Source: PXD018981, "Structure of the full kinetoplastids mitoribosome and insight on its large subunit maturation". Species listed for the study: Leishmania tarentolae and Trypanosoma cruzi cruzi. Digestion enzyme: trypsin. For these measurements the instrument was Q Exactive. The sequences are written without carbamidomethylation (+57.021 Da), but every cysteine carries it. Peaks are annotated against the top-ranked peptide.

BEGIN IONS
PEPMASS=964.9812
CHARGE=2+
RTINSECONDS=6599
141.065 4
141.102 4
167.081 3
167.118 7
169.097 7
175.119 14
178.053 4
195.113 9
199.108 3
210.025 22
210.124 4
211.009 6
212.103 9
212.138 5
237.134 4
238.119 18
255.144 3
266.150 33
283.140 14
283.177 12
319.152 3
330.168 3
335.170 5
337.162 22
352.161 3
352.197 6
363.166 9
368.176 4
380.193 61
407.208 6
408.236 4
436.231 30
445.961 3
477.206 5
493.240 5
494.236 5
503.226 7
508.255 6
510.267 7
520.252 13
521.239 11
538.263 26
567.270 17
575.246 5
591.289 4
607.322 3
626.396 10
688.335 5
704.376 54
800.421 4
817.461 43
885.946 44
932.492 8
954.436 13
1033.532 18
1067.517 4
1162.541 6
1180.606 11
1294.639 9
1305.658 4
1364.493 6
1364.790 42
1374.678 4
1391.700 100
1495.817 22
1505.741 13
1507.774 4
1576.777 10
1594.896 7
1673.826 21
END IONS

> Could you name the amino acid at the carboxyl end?
Residue: arginine (R).

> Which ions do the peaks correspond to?
141.065 is b2-H2O, 141.102 is int PA-CO, 167.118 is int PP-CO, 169.097 is int PA, 175.119 is y1, 195.113 is int PP, 199.108 is int TP, 212.103 is int NP, 238.119 is b3-H2O, 266.150 is int PPA, 283.140 is int PAN, 330.168 is int TDI, 335.170 is b4-H2O, 363.166 is int NFT, 380.193 is int PPAN, 407.208 is y3, 494.236 is int PANPN, 508.255 is y4, 510.267 is a6, 520.252 is b6-H2O, 521.239 is b6-NH3, 538.263 is b6, 575.246 is int PNFTD, 591.289 is int PPANPN, 607.322 is y5, 688.335 is int PNFTDI, 704.376 is y6, 817.461 is y7, 885.946 is y16^2+, 932.492 is y8, 1033.532 is y9, 1180.606 is y10, 1294.639 is y11, 1374.678 is y12-NH3, 1391.700 is y12, 1505.741 is y13, 1576.777 is y14, 1673.826 is y15

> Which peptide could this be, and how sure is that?
1) GTPPANPNFTDIPVTTMR (0.99)

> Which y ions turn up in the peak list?
y1, y3, y4, y5, y6, y7, y8, y9, y10, y11, y12, y13, y14, y15 and y16.

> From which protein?
Dihydrolipoamide acetyltransferase component of pyruvate dehydrogenase complex (LtaPh_3627200, A0A640KUM4, Leishmania tarentolae), residues 221 to 238.